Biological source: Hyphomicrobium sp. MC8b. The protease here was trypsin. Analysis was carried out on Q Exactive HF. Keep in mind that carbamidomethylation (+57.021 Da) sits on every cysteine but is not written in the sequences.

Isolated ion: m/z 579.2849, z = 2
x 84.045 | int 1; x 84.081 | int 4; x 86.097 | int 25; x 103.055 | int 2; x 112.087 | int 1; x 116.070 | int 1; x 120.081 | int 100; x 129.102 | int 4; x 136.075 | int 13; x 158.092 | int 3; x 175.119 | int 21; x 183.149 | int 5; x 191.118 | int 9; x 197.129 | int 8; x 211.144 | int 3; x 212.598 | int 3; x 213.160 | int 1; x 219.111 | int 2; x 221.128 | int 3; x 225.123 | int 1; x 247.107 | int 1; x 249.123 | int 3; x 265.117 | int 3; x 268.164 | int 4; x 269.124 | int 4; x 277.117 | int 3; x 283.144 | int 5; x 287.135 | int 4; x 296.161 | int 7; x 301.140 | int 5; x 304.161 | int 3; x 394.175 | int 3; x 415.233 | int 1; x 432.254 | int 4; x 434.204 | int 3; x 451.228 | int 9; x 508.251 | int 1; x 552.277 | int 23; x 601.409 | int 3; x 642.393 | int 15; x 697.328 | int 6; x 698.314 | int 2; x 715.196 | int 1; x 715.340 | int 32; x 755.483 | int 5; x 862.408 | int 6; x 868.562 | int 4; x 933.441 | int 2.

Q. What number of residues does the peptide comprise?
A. 9 residues.

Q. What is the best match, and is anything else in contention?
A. (pyro)-QIAFYTFER - 0.99

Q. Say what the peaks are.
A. 84.045 (a1), 86.097 (Imm-L/I), 112.087 (Imm-R-NH3), 120.081 (Imm-F), 136.075 (Imm-Y), 158.092 (y1-NH3), 175.119 (y1), 191.118 (AF-CO internal), 197.129 (a2), 219.111 (AF internal), 221.128 (TF-CO internal), 225.123 (b2), 247.107 (YT-H2O internal), 249.123 (TF internal), 265.117 (YT internal), 268.164 (a3), 277.117 (FE internal), 287.135 (y2-NH3), 296.161 (b3), 304.161 (y2), 434.204 (y3-NH3), 451.228 (y3), 552.277 (y4), 697.328 (y5-H2O), 698.314 (y5-NH3), 715.340 (y5), 862.408 (y6), 933.441 (y7)

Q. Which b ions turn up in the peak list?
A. b2 and b3.